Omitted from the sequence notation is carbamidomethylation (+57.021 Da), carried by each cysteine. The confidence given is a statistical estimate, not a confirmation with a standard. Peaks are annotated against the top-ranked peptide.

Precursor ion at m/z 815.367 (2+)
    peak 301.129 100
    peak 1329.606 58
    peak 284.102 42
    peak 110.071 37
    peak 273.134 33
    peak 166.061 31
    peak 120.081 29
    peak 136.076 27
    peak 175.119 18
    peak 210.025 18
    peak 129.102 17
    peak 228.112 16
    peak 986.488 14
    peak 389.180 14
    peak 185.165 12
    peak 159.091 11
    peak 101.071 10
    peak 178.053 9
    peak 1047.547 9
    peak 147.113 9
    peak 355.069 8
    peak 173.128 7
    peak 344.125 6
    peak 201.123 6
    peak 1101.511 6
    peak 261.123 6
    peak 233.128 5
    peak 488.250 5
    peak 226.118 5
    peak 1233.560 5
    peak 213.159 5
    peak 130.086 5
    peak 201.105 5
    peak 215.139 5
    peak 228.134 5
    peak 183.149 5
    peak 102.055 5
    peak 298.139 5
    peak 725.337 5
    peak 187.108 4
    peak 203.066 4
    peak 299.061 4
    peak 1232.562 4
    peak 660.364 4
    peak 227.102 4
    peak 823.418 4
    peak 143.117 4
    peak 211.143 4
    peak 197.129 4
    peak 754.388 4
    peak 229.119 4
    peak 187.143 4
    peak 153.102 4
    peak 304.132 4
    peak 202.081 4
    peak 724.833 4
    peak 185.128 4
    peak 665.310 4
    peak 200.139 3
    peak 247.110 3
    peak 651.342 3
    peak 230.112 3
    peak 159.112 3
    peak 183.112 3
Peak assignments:
- 301.129: b2
- 1329.606: y9
- 110.071: immonium H
- 273.134: a2
- 136.076: immonium Y
- 175.119: y1
- 986.488: y6
- 159.091: immonium W
- 344.125: int PMD
- 1101.511: y7
- 1233.560: y8 isotope
- 725.337: y10-H2O++ isotope
- 1232.562: y8
- 660.364: y4
- 823.418: y5
- 724.833: y10-H2O++
- 665.310: y9++
ID: YHPMDYYWWLR
ID confidence: 99%
Modified residues: none
Bonds covered: 7 of 10
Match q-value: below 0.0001
Neutral mass: 1628.719 Da

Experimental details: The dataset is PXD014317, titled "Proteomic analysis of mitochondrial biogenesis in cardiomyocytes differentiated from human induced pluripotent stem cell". Species listed for the study: Homo sapiens and Mus musculus. Recorded for this sample: material: heart; time: adult (90 days); extract: mitochondria-enriched protein extract. Proteins were cut into peptides with trypsin. MS/MS acquired on Q Exactive.